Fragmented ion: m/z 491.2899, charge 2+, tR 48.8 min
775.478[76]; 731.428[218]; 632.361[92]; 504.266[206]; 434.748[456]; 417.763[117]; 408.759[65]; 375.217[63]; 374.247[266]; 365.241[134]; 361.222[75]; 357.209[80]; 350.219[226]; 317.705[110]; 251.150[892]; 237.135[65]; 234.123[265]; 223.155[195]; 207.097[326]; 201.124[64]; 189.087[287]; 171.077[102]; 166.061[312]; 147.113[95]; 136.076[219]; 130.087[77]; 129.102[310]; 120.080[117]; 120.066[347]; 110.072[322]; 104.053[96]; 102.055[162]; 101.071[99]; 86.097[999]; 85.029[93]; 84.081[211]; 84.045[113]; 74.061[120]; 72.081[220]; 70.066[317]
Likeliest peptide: LHVKPSIST
P(correct): 0.99
Monoisotopic mass: 980.5655 Da
Mass error: -0.2 ppm
Matched intensity: 67%
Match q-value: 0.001
Neutral mass: 980.565 Da
Specificity: one end was not made by the enzyme
Order not shown by the fragments: P5-I7
Annotation: 120.066 -> y1 | 207.097 -> y2 | 504.266 -> y5 | 632.361 -> y6 | 731.428 -> y7 | 434.748 -> y8++ | 251.150 -> b2 | 350.219 -> b3 | 775.478 -> b7 | 102.055 -> y1-H2O | 189.087 -> y2-H2O | 223.155 -> a2 | 201.124 -> int(SI) | 237.135 -> int(HV) | 70.066 -> immonium P | 72.081 -> immonium V | 74.061 -> immonium T | 84.081 -> immonium K-NH3 | 86.097 -> immonium L/I | 110.072 -> immonium H

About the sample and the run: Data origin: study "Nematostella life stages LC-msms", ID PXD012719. This sample is of Nematostella vectensis origin. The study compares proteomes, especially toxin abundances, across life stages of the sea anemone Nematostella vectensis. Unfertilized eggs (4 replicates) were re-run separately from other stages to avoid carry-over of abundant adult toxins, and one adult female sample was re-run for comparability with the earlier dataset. Digested with trypsin. Recorded with HCD fragmentation (instrument: Q Exactive).